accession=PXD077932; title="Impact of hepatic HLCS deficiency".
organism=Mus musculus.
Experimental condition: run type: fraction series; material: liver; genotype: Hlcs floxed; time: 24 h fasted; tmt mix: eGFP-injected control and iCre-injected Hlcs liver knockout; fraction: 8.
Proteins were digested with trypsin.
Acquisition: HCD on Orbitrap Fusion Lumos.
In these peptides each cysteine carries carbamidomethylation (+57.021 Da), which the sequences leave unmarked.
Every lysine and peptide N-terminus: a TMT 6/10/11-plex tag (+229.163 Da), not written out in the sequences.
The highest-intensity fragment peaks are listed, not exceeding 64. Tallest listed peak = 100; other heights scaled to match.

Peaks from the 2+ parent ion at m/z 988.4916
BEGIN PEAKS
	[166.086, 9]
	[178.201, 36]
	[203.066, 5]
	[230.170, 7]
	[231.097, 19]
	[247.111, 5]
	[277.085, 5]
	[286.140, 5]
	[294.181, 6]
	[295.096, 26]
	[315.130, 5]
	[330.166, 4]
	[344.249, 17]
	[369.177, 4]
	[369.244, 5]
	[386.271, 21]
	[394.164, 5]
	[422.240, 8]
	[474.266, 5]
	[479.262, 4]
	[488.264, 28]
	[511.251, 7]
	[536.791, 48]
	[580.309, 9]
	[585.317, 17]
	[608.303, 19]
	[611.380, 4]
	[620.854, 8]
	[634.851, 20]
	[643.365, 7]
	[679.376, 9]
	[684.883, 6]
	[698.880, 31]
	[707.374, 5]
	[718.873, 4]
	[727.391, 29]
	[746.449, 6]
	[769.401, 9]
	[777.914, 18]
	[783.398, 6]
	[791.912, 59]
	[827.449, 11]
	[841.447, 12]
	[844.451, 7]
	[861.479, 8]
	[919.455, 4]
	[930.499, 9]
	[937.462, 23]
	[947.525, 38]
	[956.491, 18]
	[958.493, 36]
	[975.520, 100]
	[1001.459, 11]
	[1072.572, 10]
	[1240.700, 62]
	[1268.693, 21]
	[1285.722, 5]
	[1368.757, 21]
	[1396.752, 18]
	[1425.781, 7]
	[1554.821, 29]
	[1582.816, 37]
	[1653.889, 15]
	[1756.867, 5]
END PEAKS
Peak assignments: 295.10 = y(2), 394.16 = y(3), 1001.46 = y(9), 386.27 = b(1), 611.38 = b(3), 861.48 = b(5), 975.52 = b(6), 1072.57 = b(7), 536.79 = b(7)^2, 585.32 = b(8)^2, 1268.69 = b(9), 634.85 = b(9)^2, 1396.75 = b(10), 698.88 = b(10)^2, 727.39 = b(11)^2, 1582.82 = b(12), 791.91 = b(12)^2, 841.45 = b(13)^2, 231.10 = y(2)-64, 277.09 = y(2)-18, 330.17 = y(3)-64, 937.46 = y(9)-64, 844.45 = b(5)-17, 958.49 = b(6)-17, 718.87 = b(11)-17^2, 783.40 = b(12)-17^2, 947.53 = a(6), 1240.70 = a(9), 1368.76 = a(10), 1554.82 = a(12), 956.49 = prec-64^2, 247.11 = int VM[Oxidation], 286.14 = int GEV, 294.18 = int PPV, 315.13 = int QGE, 422.24 = int PPVQ, 479.26 = int PPVQG, 511.25 = int PVQGE, 608.30 = int PPVQGE, 230.17 = whole tag
Rank 1: RPQYSNPPVQGEVM[Oxidation]E, probability 99%
Calculated mass: 1974.9672 Da
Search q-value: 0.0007
From protein: Y-box-binding protein 1 (Ybx1, P62960)
Residues: 203-217
Taxon: Mus musculus
Measured neutral mass: 1974.969 Da
Order not shown by the fragments: P2-Q3, Y4-S5, M14-E15